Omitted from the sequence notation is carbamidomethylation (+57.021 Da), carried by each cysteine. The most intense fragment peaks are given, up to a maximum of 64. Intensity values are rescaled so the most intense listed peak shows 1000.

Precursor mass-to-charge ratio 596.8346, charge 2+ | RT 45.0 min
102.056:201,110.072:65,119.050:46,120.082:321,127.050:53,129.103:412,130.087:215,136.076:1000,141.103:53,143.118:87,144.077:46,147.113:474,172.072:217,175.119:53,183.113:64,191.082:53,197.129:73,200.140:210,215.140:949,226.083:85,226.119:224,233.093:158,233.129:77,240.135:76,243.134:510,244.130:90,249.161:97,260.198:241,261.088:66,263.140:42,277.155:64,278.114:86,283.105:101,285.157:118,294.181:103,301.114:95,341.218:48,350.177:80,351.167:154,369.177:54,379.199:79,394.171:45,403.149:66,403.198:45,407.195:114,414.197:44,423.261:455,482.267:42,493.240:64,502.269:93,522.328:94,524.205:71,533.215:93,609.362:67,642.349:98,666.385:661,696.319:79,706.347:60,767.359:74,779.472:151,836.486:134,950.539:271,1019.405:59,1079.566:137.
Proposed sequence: IENGIGSVYLK
Probability correct: 99%
Runners-up: -
Modified residues: none
Formula: C54H89N13O17
Explained intensity: 70%
Bonds covered: 10 of 10
Neutral mass: 1191.655 Da
Peak identities:
| m/z | ion |
|---|---|
| 102.056 | immonium E |
| 129.103 | y1-H2O |
| 130.087 | y1-NH3 |
| 136.076 | immonium Y |
| 144.077 | internal-NG-CO |
| 147.113 | y1 |
| 172.072 | internal-NG |
| 215.140 | a2 |
| 226.119 | internal-GSV-H2O |
| 243.134 | b2 |
| 244.130 | internal-GSV |
| 249.161 | internal-YL-CO |
| 260.198 | y2 |
| 263.140 | internal-VY |
| 277.155 | internal-YL |
| 283.105 | internal-ENG-H2O |
| 285.157 | internal-NGI |
| 301.114 | internal-ENG |
| 407.195 | internal-GSVY |
| 414.197 | b4 |
| 423.261 | y3 |
| 522.328 | y4 |
| 609.362 | y5 |
| 666.385 | y6 |
| 779.472 | y7 |
| 836.486 | y8 |
| 950.539 | y9 |
| 1079.566 | y10 |

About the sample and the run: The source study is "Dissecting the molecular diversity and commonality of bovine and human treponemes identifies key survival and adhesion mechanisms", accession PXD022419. Recorded for this sample: material: cell pellet. The proteins had been digested by trypsin. Source instrument: Q Exactive.